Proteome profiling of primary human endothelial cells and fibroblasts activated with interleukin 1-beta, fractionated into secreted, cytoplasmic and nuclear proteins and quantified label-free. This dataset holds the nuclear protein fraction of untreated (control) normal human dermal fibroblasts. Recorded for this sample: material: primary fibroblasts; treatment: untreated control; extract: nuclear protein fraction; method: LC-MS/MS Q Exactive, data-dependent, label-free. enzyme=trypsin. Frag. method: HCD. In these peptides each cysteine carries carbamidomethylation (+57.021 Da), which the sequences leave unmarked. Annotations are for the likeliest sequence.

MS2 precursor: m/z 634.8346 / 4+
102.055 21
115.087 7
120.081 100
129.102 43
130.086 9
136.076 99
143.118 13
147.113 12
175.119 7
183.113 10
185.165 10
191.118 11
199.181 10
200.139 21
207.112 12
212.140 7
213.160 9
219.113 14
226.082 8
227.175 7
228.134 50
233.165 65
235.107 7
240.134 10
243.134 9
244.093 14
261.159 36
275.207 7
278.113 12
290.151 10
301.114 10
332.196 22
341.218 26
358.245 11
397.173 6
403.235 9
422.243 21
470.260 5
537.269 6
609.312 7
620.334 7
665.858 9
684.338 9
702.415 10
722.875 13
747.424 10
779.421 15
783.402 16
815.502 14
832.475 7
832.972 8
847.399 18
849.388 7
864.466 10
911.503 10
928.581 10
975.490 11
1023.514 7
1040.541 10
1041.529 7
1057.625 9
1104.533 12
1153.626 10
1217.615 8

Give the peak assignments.
120.081 immonium F; 136.076 immonium Y; 233.165 a2; 228.134 int. IN; 129.102 y1-H2O; 261.159 b2; 341.218 int. IIN; 332.196 b3; 102.055 immonium E; 422.243 y3; 200.139 int. IN-CO; 847.399 y6; 783.402 y6-CH4SO; 779.421 y12 2+; 219.113 int. FA; 244.093 int. NE; 722.875 y11 2+; 1104.533 y8; 278.113 int. YN; 147.113 y1; 207.112 int. AY-CO; 191.118 int. FA-CO; 975.490 y7; 358.245 y3-CH4SO; 290.151 int. FAA; 747.424 y12-CH4SO 2+; 1153.626 y9-CH4SO; 864.466 y14 2+; 301.114 int. NEG; 1040.541 y8-CH4SO; 911.503 y7-CH4SO; 199.181 int. II-CO; 665.858 y10 2+; 243.134 int. LE; 403.235 b4; 130.086 y1-NH3; 684.338 y5; 226.082 int. NE-H2O; 1217.615 y9; 832.972 y14-CH4SO 2+ isotope; 227.175 int. II; 275.207 y2; 609.312 y9 2+; 832.475 y14-CH4SO 2+; 235.107 int. AY; 537.269 y4; 470.260 int. NLLE

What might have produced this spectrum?
LFAAYNEGIINLLEKYFDM(+15.99)KK (very high, 99%)